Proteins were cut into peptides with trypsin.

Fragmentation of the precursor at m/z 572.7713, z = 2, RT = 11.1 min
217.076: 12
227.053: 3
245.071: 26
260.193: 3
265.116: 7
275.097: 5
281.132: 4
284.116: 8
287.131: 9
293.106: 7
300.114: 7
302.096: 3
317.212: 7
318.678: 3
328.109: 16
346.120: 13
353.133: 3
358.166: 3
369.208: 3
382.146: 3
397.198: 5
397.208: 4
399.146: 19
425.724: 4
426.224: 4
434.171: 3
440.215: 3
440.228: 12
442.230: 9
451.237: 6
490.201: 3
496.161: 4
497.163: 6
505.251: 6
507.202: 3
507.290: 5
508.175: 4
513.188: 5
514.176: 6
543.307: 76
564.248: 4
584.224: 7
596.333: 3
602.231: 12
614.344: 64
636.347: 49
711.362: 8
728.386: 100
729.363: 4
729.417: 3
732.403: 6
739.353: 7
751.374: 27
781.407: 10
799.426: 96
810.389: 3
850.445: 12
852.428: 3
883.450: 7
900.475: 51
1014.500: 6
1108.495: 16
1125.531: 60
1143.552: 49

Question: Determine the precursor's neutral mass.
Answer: The expression (m/z − 1.00728) × 2 evaluates to 1143.528 Da.

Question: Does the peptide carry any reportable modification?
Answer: None to report.

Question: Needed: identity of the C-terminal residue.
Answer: It is lysine (K).

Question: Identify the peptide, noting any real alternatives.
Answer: DETANAPEGIK (confidence 99%)

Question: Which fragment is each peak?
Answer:
m/z 217.08: a2
m/z 245.07: b2
m/z 260.19: y2
m/z 287.13: internal TAN
m/z 317.21: y3
m/z 328.11: b3-18
m/z 346.12: b3
m/z 358.17: internal TANA
m/z 399.15: b4-18
m/z 442.23: y9-17^2
m/z 513.19: b5-18
m/z 514.18: b5-17
m/z 543.31: y5
m/z 584.22: b6-18
m/z 596.33: y6-18
m/z 602.23: b6
m/z 614.34: y6
m/z 711.36: y7-17
m/z 728.39: y7
m/z 781.41: y8-18
m/z 799.43: y8
m/z 883.45: y9-17
m/z 900.48: y9

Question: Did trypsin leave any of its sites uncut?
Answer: No missed cleavages.

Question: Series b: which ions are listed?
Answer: b2, b3 and b6.

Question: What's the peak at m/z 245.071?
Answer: Ion: b2. m/z: 245.071. Corresponds to the first 2 residues (DE), charge 1+.

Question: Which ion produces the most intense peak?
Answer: That peak, m/z 728.386, is y7: the last 7 residues (NAPEGIK), charge 1+.